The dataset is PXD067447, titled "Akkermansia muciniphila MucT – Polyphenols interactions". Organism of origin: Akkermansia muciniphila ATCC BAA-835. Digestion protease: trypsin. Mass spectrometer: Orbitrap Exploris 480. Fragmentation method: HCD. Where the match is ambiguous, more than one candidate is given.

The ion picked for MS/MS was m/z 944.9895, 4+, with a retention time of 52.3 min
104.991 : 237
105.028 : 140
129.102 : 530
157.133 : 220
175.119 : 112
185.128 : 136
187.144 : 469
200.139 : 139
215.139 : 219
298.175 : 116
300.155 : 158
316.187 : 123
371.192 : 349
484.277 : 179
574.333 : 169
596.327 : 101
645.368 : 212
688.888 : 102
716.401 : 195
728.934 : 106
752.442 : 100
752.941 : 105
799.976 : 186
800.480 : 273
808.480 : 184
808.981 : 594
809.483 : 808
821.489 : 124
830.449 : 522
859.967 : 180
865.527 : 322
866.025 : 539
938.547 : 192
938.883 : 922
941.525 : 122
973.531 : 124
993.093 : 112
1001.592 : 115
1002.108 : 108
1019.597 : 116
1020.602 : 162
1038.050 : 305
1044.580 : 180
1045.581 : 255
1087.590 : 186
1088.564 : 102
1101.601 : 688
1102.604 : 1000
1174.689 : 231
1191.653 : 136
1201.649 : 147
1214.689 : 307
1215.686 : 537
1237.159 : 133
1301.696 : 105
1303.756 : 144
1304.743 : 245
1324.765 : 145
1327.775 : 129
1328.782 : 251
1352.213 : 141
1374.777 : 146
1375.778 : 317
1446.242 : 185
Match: TITIADTGIGMTEADLVENLGTIAHSGTKKFMEALK, probability 0.90
Elemental formula: C164H274N42O55S2
Calculated mass: 3775.9376 Da
Error: -2.3 ppm
Intensity explained: 19%
Cleavages seen: 11 of 35
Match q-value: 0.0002
Precursor neutral mass: 3775.929 Da
Annotated peaks: 129.102 is y1-H2O, 187.144 is a2, 215.139 is b2, 298.175 is b3-H2O, 316.187 is b3, 859.967 is y16^2, 973.531 is y18^2, 1038.050 is y19^2, 1087.590 is y20^2, 1201.649 is y22^2, 1237.159 is y23^2, 1301.696 is y24^2, 1352.213 is y25^2, 1446.242 is y27^2